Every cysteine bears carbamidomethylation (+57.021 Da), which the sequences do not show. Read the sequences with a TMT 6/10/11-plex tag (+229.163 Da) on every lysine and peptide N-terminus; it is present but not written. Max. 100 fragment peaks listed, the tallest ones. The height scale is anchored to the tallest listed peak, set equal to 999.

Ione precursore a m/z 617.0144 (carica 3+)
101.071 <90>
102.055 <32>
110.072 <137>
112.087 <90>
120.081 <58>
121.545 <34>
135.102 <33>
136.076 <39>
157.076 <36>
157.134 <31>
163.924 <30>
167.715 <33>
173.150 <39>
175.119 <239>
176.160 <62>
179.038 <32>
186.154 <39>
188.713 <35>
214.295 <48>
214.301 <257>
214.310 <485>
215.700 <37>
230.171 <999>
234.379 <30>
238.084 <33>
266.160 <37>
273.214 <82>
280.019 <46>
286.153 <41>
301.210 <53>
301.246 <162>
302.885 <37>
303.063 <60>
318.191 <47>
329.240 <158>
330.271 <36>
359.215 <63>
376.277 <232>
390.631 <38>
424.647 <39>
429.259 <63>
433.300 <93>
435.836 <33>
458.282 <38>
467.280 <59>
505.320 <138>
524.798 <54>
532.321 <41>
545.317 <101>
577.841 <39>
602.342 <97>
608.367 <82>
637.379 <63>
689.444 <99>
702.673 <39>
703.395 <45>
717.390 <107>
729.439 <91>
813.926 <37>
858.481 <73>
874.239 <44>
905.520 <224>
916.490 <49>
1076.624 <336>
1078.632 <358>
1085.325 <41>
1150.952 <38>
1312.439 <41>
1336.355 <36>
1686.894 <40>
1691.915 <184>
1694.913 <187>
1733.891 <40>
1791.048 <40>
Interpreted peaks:
y1 +R	175.12
y5++	467.28
y6++ +D	524.80
b1 +E	359.22
b2 +V	458.28
b6	916.49
b7++ +K	637.38
b8++ +C	717.39
y2-NH3	286.15
imm(Q)	101.07
imm(E)	102.06
imm(R-NH3)	112.09
tag ion	230.17
Shortlist:
1. EVLTEDKCLQR, 90%
Molecular formula: C73[13C]8H139N19[15N]2O25S
Monoisotopic mass: 1848.0181 Da
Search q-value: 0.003
Organism: Homo sapiens
Residues whose order the peaks leave open: L3-E5, L9-Q10

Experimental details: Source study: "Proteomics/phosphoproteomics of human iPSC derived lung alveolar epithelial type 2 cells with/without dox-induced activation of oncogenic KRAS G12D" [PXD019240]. Organism: Homo sapiens. Recorded for this sample: strain: iPSC line with NKX2-1 GFP and SFTPC tdTomato reporters; material: iPSC-derived alveolar epithelial type 2 cells; genotype: doxycycline-inducible KRAS G12D in AAVS1; extract: whole proteome; tmt mix: doxycycline vs vehicle. Protein cleavage by trypsin. The mass spectrometer used for acquisition was Q Exactive HF-X. Peaks come from MaxQuant's processed lists, in which most multiply charged fragments are given as 1+.